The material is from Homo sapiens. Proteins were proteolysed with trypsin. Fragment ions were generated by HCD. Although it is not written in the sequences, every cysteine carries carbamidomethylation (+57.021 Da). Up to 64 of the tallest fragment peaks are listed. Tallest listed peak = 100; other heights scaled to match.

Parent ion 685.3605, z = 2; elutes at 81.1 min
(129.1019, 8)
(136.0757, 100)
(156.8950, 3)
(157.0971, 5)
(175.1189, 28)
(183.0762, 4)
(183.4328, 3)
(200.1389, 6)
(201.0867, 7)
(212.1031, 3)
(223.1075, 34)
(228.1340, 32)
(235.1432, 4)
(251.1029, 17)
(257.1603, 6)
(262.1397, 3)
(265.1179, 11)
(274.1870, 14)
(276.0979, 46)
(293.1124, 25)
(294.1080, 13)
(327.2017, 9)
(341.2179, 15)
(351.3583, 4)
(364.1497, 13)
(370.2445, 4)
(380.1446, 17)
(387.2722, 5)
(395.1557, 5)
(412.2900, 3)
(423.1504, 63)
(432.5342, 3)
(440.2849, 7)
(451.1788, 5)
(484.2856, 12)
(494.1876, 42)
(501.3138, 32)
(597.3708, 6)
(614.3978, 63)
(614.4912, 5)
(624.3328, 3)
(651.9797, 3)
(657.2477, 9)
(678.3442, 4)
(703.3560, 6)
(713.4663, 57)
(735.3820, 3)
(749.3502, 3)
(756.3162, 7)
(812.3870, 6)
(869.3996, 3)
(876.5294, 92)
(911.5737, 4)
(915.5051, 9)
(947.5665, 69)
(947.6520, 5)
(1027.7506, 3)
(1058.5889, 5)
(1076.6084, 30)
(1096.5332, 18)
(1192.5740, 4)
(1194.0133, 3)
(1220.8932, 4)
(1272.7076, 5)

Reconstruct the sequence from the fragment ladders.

The precursor at m/z 685.3605, charge 2+, has a neutral mass of 1368.706 Da.

In the y series, reading runs from the C-terminus and begins at water plus a proton (19.018):
y1 175.1189: +156.1011 = R
y2 274.1870: +99.0681 = V
y3 387.2722: +113.0852 = L/I
y4 501.3138: +114.0416 = N
y5 614.3978: +113.0840 = L/I
y6 713.4663: +99.0685 = V
y7 876.5294: +163.0631 = Y
y8 947.5665: +71.0371 = A
y9 1076.6084: +129.0419 = E
Last y -> MH+ (whole peptide): 293.11 = a stretch of undetermined residues

Stepping through the b ions from the N-terminus, beginning from a proton (1.007):
b(n) 294.1080: +293.1007 = a stretch of undetermined residues
b(n) 423.1504: +129.0424 = E
b(n) 494.1876: +71.0372 = A
b(n) 657.2477: +163.0601 = Y
b(n) 756.3162: +99.0685 = V
b(n) 869.3996: +113.0834 = L/I
b(n) 1096.5332: +227.1336 = a gap that could be A + R, or L/I + N, or Q + V
Last b -> MH+ - H2O (whole peptide): 255.17 = a gap that could be R + V

Sequence with mass gaps: [293.1007 Da]EAYVLNLVR. I and L are not distinguished.

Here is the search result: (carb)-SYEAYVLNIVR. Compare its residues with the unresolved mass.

293.1007 Da is (carb)-SY, whose residues add up to 293.101.
The whole peptide comes to 1368.704 Da, against 1368.706 measured.

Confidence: confident, 99%
Fragment ions:
136.0757,imm. Y
876.5294,y7
947.5665,y8
423.1504,b3
614.3978,y5
713.4663,y6
276.0979,b2-H2O
494.1876,b4
501.3138,y4
228.1340,internal LN
1076.6084,y9
175.1189,y1
293.1124,internal YE
1096.5332,b9
341.2179,internal LNI
274.1870,y2
364.1497,internal YEA
294.1080,b2
484.2856,y4-NH3
265.1179,internal YE-CO
327.2017,internal VLN
657.2477,b5
756.3162,b6
201.0867,internal EA
440.2849,internal VLNI
597.3708,y5-NH3
257.1603,y2-NH3
200.1389,internal LN-CO
395.1557,a3
1058.5889,y9-H2O
387.2722,y3
183.0762,internal EA-H2O
370.2445,y3-NH3
869.3996,b7